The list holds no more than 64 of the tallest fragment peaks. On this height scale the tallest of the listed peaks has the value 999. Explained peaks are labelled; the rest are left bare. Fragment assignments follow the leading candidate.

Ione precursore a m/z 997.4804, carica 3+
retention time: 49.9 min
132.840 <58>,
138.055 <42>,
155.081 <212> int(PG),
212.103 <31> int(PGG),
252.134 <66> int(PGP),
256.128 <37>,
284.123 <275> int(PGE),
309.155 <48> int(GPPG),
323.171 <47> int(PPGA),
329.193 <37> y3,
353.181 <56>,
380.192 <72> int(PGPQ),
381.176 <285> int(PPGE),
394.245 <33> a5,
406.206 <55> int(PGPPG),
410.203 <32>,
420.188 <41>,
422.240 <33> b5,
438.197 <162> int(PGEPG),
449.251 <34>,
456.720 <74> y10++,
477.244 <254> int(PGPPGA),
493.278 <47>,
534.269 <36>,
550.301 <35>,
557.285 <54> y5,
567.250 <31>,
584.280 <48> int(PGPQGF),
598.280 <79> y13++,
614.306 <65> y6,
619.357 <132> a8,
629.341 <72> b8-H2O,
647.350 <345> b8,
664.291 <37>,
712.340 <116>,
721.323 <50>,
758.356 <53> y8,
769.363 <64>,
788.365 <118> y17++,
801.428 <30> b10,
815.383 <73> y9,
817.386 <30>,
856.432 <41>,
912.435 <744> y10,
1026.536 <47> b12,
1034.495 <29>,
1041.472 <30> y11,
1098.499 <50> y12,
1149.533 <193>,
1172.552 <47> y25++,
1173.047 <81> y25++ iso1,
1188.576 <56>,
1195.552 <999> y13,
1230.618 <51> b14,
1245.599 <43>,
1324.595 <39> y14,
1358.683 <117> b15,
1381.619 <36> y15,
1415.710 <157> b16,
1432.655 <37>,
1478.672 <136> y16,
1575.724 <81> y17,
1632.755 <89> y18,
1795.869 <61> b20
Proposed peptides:
#1 GLPGPPGAPGPQGFQGPPGEPGEPGGSGPMGPR, probability 0.99
Modifications: none; Mass error: +1.8 ppm; Matched intensity: 83%; Backbone bonds with an ion: 19 of 32; Order not fixed by the main ion series: G1-P5, P6-A8, P9-G10, P11-Q12, G13-F14, G26-S27, P29-M30, G31-R33

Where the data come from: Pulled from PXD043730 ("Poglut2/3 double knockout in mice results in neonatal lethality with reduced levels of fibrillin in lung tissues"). The sample under study is from Mus musculus. The peptides come from proteins digested with trypsin. Note that the data were acquired on Q Exactive with HCD fragmentation.